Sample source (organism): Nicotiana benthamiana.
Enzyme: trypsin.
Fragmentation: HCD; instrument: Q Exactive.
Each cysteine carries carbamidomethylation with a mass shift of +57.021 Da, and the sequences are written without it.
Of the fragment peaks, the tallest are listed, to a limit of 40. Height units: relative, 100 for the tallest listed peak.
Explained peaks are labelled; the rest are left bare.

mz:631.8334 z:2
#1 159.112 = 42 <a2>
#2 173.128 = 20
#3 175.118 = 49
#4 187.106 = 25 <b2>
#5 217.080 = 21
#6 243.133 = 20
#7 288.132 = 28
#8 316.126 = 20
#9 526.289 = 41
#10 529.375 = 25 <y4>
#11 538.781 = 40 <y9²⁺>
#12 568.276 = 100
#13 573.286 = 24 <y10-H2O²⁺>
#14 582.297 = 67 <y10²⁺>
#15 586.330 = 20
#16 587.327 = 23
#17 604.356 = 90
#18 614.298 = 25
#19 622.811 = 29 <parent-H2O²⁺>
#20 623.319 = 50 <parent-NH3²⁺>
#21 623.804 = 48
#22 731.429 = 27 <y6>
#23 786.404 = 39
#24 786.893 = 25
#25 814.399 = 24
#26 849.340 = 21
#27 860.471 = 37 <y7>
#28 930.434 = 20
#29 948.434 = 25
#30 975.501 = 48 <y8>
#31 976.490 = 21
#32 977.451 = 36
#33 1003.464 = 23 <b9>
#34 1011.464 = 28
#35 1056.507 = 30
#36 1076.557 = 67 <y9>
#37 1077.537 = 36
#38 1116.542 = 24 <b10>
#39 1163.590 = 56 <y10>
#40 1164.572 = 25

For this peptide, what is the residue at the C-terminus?
It is lysine (K).

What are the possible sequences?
{"VSTDESDRLLK": "high"}